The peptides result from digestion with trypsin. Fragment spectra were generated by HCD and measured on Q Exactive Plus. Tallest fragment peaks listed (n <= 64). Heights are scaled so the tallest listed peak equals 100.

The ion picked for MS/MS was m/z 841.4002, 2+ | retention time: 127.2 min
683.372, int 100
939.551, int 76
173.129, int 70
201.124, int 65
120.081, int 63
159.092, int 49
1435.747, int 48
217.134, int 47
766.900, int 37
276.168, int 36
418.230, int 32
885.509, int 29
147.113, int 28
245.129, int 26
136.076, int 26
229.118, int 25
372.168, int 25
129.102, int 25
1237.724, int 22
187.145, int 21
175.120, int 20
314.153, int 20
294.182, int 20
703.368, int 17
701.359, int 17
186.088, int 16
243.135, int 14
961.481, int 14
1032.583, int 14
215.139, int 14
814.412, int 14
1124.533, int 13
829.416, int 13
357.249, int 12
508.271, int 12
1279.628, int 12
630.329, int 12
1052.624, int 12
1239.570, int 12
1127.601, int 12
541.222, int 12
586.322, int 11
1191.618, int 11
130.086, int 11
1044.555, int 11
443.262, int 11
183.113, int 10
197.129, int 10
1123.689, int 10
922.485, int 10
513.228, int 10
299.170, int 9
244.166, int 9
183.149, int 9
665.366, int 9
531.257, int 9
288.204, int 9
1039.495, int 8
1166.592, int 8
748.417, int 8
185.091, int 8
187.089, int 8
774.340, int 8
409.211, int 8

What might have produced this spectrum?
1) QGWWYFMPPAPSSK	0.99

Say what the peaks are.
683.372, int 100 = y7
939.551, int 76 = ?
173.129, int 70 = ?
201.124, int 65 = ?
120.081, int 63 = imm. F
159.092, int 49 = imm. W
1435.747, int 48 = ?
217.134, int 47 = ?
766.900, int 37 = ?
276.168, int 36 = ?
418.230, int 32 = y4
885.509, int 29 = ?
147.113, int 28 = y1
245.129, int 26 = ?
136.076, int 26 = imm. Y
229.118, int 25 = ?
372.168, int 25 = b3
129.102, int 25 = y1-H2O
1237.724, int 22 = ?
187.145, int 21 = ?
175.120, int 20 = ?
314.153, int 20 = ?
294.182, int 20 = ?
703.368, int 17 = ?
701.359, int 17 = ?
186.088, int 16 = b2
243.135, int 14 = ?
961.481, int 14 = y9
1032.583, int 14 = ?
215.139, int 14 = ?
814.412, int 14 = y8
1124.533, int 13 = y10
829.416, int 13 = ?
357.249, int 12 = ?
508.271, int 12 = ?
1279.628, int 12 = ?
630.329, int 12 = ?
1052.624, int 12 = ?
1239.570, int 12 = ?
1127.601, int 12 = ?
541.222, int 12 = b4-NH3
586.322, int 11 = y6
1191.618, int 11 = ?
130.086, int 11 = y1-NH3
1044.555, int 11 = ?
443.262, int 11 = ?
183.113, int 10 = ?
197.129, int 10 = ?
1123.689, int 10 = ?
922.485, int 10 = ?
513.228, int 10 = ?
299.170, int 9 = ?
244.166, int 9 = ?
183.149, int 9 = ?
665.366, int 9 = y7-H2O
531.257, int 9 = ?
288.204, int 9 = ?
1039.495, int 8 = ?
1166.592, int 8 = ?
748.417, int 8 = ?
185.091, int 8 = ?
187.089, int 8 = ?
774.340, int 8 = ?
409.211, int 8 = ?

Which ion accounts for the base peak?
The ion at m/z 683.372 is y7, corresponding to the last 7 residues (PPAPSSK), charge 1+.

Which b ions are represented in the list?
b2 and b3.

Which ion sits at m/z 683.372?
It is y7 at m/z 683.372: the last 7 residues (PPAPSSK), charge 1+.

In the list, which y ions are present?
y1, y4, y6, y7, y8, y9 and y10.